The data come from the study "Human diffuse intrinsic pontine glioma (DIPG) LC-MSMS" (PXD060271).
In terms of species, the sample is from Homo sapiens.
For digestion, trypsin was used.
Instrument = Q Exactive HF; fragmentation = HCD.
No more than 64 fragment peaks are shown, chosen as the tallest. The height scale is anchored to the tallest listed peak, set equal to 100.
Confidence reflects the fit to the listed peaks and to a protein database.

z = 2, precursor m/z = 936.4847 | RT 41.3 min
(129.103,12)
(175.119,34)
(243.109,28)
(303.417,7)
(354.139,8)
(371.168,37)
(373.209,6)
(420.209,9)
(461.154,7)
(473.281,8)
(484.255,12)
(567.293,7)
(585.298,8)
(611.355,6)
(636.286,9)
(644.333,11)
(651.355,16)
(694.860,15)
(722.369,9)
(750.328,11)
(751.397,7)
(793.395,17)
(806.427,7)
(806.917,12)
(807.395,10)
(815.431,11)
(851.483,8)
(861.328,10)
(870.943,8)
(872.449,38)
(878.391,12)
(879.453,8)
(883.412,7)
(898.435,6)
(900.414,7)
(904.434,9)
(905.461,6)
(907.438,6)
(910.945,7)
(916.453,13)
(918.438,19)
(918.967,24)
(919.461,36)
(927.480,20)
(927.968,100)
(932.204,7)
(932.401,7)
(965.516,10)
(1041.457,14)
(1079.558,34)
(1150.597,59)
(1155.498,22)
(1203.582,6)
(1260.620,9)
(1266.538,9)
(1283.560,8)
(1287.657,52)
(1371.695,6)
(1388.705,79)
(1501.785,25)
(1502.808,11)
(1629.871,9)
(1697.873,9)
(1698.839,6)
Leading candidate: NQQITHANNTVSNFKR
Reliability: 0.99
Not ruled out: none in contention
Formula: C78H126N28O26 | Calculated monoisotopic mass: 1870.9398 Da | Matched intensity: 61% | Backbone bonds with an ion: 11 of 15 | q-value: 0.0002 | Species: Homo sapiens | Observed mass: 1870.955 Da | Order not fixed by the main ion series: T10-V11, S12-K15
Marked peaks:
- y1 +R, 175.119
- y5, 651.355
- y7 +TV, 851.483
- y8 +N, 965.516
- y9 +N, 1079.558
- y10 +A, 1150.597
- y11 +H, 1287.657
- y11²⁺, 644.333
- y12 +T, 1388.705
- y12²⁺, 694.860
- y13 +I, 1501.785
- y13²⁺, 751.397
- y14²⁺ +Q, 815.431
- y15²⁺ +Q, 879.453
- b2 +NQ, 243.109
- b3 +Q, 371.168
- b4 +I, 484.255
- b5 +T, 585.298
- b7 +HA, 793.395
- b8 +N, 907.438
- y14-H2O²⁺, 806.427
- y14-NH3²⁺, 806.917
- y15-NH3²⁺, 870.943
- b3-NH3, 354.139
- b5-H2O, 567.293
- b11-H2O, 1203.582
- precursor-H2O²⁺, 927.480
- precursor-NH3²⁺, 927.968